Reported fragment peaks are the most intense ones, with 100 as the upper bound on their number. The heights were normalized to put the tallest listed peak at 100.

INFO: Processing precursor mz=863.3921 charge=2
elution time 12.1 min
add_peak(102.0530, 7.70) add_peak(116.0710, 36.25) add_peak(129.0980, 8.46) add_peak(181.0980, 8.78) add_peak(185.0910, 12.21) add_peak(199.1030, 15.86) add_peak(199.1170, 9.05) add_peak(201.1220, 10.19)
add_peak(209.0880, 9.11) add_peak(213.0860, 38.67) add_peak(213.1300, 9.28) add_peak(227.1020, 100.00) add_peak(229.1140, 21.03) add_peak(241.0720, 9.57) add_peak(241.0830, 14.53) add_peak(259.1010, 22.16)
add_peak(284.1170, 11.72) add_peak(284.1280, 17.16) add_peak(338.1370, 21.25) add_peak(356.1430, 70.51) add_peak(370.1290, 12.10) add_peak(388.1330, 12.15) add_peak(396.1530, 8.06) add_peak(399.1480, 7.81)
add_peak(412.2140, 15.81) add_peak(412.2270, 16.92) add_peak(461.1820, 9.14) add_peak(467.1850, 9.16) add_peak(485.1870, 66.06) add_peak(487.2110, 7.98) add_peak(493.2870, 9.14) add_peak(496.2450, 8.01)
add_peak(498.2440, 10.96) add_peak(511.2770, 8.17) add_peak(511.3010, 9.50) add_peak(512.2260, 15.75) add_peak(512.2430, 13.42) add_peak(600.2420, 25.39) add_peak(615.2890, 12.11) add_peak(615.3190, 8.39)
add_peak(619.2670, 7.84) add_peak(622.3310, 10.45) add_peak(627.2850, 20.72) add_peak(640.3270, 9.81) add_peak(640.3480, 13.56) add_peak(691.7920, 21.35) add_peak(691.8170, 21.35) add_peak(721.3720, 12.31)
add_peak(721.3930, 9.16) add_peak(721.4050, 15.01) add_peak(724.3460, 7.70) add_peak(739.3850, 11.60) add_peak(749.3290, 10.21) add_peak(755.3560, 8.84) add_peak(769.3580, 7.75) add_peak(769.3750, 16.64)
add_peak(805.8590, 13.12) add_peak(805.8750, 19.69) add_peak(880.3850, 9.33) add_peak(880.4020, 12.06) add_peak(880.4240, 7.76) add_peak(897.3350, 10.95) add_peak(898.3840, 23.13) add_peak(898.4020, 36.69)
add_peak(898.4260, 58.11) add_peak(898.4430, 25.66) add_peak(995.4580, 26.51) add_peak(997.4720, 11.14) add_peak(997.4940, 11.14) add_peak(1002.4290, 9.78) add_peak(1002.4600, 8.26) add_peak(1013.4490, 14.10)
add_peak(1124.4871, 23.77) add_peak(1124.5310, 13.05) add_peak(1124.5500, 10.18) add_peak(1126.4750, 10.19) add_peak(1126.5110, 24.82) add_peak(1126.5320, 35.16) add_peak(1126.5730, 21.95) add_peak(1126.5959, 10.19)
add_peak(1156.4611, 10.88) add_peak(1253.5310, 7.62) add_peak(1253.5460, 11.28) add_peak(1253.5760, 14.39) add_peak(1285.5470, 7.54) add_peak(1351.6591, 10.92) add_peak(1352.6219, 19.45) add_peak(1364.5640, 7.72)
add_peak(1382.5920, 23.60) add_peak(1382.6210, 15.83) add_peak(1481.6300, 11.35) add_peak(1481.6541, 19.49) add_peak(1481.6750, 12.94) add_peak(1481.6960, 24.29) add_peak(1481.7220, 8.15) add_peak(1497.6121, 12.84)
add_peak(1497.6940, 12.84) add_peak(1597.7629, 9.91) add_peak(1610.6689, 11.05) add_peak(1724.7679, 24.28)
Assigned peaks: [(116.0710, "y1"), (600.2420, "y5"), (1285.5470, "y11"), (1497.6940, "y13"), (749.3290, "y13^2"), (229.1140, "b2"), (512.2430, "b5"), (640.3270, "b6"), (739.3850, "b7"), (997.4940, "b9"), (1126.5320, "b10"), (1352.6219, "b12"), (1481.6541, "b13"), (1610.6689, "b14"), (805.8590, "b14^2"), (227.1020, "y2-H2O"), (356.1430, "y3-H2O"), (485.1870, "y4-H2O"), (1382.5920, "y12-H2O"), (691.7920, "y12-H2O^2"), (622.3310, "b6-H2O"), (721.3930, "b7-H2O"), (201.1220, "a2"), (284.1280, "PDA internal"), (370.1290, "EEE-H2O internal"), (388.1330, "EEE internal"), (399.1480, "DPDA internal"), (412.2140, "PDAK internal"), (511.2770, "PDAKV internal"), (102.0530, "imm E")]
Best match: IDPDAKVEEEPEEEP [99%]
Modified residues: none; Theoretical neutral mass: 1724.7629 Da; Mass error: +3.9 ppm; Explained intensity: 39%; Bonds covered: 10 of 14; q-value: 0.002; Source protein: Endoplasmin (HSP90B1, P14625); Protein positions: 749-763; Species: Homo sapiens; Neutral mass: 1724.770 Da; Order taken from the database: I1-D2, P3-D4, P11-E12

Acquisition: Species of origin: Homo sapiens. No protease step here; the peptides were measured undigested. Acquisition was done on TripleTOF 5600.